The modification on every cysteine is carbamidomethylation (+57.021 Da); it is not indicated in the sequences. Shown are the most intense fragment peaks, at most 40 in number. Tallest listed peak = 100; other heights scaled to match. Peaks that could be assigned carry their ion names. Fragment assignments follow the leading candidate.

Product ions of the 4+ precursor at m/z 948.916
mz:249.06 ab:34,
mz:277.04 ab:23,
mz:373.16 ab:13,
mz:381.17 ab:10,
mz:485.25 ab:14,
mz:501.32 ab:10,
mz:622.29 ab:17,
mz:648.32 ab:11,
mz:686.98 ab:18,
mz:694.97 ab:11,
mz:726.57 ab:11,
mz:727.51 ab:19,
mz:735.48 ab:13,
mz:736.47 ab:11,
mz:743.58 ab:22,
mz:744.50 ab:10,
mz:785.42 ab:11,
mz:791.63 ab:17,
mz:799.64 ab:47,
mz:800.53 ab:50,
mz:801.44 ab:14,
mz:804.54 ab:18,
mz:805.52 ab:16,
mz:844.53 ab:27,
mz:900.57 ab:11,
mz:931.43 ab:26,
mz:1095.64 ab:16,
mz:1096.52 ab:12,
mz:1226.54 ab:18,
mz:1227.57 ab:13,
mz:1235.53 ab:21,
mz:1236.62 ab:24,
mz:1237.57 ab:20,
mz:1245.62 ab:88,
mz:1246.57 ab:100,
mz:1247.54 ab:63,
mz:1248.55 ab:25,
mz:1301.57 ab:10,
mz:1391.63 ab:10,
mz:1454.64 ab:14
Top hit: unidentified
Measured neutral mass: 3791.635 Da

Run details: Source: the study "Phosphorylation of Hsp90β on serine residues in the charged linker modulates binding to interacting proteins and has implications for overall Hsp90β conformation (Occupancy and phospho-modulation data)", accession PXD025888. In terms of species, the sample is from Homo sapiens. Mass spectrometer used: Orbitrap Fusion. Fragment masses are of low resolution, good to about 0.5 m/z.